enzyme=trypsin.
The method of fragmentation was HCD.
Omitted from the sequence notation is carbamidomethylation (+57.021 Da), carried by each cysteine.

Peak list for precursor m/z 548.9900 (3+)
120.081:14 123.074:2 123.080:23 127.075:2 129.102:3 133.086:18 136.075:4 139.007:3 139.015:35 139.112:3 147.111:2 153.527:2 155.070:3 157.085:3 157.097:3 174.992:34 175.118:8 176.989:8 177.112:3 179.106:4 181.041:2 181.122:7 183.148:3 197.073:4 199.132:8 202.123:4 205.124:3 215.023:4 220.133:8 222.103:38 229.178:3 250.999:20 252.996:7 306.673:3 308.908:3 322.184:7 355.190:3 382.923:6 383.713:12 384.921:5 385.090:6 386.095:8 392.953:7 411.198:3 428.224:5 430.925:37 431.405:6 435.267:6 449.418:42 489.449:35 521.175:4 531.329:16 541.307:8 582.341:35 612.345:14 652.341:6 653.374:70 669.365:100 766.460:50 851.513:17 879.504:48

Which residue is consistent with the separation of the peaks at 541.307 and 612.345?
For a gap of 71.038, the match is alanine (A), with residue mass 71.037.

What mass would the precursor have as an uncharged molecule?
Applying (m/z − 1.00728) × 3 yields 1643.948 Da.

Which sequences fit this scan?
(carb)-RLDLAGPLLAFLFR
Confidence: high, 99%

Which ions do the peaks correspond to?
mz,ion
669.365,b(6)
653.374,y(5)
766.460,y(6)
879.504,b(8)
582.341,y(4)
612.345,b(5)
120.081,immonium F
383.713,b(7)++
175.118,y(1)
541.307,b(4)
322.184,y(2)
435.267,y(3)
652.341,b(6)-NH3
428.224,b(3)
306.673,b(5)++
411.198,b(3)-NH3

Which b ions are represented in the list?
b3, b4, b5, b6, b7 and b8.

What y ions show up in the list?
y1, y2, y3, y4, y5 and y6.